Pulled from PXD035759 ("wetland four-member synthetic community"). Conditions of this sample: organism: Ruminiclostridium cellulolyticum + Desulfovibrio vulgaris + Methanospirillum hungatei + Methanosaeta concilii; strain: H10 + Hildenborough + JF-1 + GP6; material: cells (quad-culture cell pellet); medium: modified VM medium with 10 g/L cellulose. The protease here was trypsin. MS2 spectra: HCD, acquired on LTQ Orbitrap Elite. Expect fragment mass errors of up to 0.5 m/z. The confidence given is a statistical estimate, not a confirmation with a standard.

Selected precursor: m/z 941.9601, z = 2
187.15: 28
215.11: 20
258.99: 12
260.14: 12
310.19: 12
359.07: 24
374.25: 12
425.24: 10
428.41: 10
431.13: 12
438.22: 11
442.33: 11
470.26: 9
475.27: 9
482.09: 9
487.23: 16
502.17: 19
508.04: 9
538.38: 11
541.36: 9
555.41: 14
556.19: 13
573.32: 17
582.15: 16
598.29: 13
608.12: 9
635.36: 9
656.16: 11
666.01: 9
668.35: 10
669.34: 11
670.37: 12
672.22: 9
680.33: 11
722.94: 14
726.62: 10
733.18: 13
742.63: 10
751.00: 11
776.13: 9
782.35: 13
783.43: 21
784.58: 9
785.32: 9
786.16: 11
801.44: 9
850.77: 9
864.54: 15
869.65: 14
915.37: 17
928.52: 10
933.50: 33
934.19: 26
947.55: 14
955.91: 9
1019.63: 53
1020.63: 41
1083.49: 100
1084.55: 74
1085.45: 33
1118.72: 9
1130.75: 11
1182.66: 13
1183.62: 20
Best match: TLLNMQVPAGNELAGM[Oxidation]AH, 99%
Modifications: oxidation on M16 | Chemical formula: C79H131N23O26S2 | Theoretical neutral mass: 1881.9077 Da | Error: -1.1 ppm | Explained intensity: 36% | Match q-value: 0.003 | Protein match: Glucanase (Ccel_0732, B8I7V4) | Position in protein: 439-456 | Observed mass: 1881.906 Da | Residues whose order the peaks leave open: T1-L2, L3-N4, P8-A9, G10-L13, M16-H18
Fragment assignments: y11 (1083.49) | y11 13C (1084.55) | a2 (187.15) | b7-NH3 (783.43) | b2 (215.11) | y5 (502.17) | b5 (573.32) | y9 (915.37) | y12 (1182.66) | b7-H2O (782.35) | b3-H2O (310.19) | y4 (431.13) | y3 (374.25) | b4 (442.33) | b4-NH3 (425.24) | b7-NH3 13C (784.58)